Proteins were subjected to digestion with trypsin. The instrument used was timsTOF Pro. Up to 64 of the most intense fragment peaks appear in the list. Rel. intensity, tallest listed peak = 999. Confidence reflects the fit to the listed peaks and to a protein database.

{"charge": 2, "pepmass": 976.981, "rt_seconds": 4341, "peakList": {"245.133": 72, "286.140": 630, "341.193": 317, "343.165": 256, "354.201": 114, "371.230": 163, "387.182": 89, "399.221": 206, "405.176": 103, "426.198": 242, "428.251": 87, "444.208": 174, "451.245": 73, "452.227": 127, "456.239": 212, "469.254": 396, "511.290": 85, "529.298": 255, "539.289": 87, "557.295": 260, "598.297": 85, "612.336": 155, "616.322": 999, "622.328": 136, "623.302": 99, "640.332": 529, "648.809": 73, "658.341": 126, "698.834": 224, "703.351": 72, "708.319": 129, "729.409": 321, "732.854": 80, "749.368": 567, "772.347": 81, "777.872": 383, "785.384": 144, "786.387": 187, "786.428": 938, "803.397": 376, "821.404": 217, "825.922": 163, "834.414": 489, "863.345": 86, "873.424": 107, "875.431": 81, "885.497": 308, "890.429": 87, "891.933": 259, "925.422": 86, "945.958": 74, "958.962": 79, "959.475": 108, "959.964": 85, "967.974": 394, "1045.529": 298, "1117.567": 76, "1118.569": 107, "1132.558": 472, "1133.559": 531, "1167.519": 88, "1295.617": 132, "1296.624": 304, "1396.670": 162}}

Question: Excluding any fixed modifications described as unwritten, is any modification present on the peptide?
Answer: Yes, the peptide bears carbamidomethylation on C10.

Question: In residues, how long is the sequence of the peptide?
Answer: 18 amino acid residues.

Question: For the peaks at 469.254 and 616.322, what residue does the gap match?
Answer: Gap of 147.068 observed, consistent with residue mass 147.068 for phenylalanine (F).

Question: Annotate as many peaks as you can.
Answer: y3 +HGK 341.193, y4 +Q 469.254, y5 +F 616.322, y6 +I 729.409, y7 +G 786.428, y8 +V 885.497, y9 +C[Carbamidomethyl] 1045.529, y10 +S 1132.558, y11 +Y 1295.617, y12 +T 1396.670, y12²⁺ 698.834, y13²⁺ +T 749.368, y14²⁺ +G 777.872, y15²⁺ +L 834.414, y16²⁺ +D 891.933, b3 +GID 286.140, b4 +L 399.221, b5 +G 456.239, b6 +T 557.295, b7 +T 658.341, b8 +Y 821.404, b11 +SC[Carbamidomethyl]V 1167.519, b16²⁺ 875.431, y4-H2O 451.245, y4-NH3 452.227, b6-H2O 539.289, b7-H2O 640.332, b8-H2O 803.397, b9-H2O 890.429, a4 371.230, a5 428.251, a6 529.298, prec-H2O²⁺ 967.974, y10 isotope 1133.559

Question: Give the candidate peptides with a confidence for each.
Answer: GIDLGTTYSC[Carbamidomethyl]VGIFQHGK 99%